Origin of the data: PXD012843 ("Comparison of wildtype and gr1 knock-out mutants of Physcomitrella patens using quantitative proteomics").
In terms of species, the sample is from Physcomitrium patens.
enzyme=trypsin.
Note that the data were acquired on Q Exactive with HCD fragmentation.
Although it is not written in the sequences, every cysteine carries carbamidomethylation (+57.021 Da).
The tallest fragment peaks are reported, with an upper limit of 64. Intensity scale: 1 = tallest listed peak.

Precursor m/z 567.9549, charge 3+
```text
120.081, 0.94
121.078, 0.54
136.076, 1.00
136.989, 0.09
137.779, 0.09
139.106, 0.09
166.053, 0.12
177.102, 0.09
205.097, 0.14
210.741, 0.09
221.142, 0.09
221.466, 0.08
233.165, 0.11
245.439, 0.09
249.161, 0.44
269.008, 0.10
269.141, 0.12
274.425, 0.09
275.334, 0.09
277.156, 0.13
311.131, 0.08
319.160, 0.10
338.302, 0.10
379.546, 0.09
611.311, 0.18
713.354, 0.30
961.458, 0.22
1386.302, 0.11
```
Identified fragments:
961.458 y8
611.311 y10++ +FL
713.354 y12++ +GF
277.156 b2 +YL
249.161 a2
177.102 GF-CO internal
205.097 GF internal
120.081 Imm-F
136.076 Imm-Y
Match: YLGFFLDDDKELAR
Est. probability: 0.60
Measured neutral mass: 1700.843 Da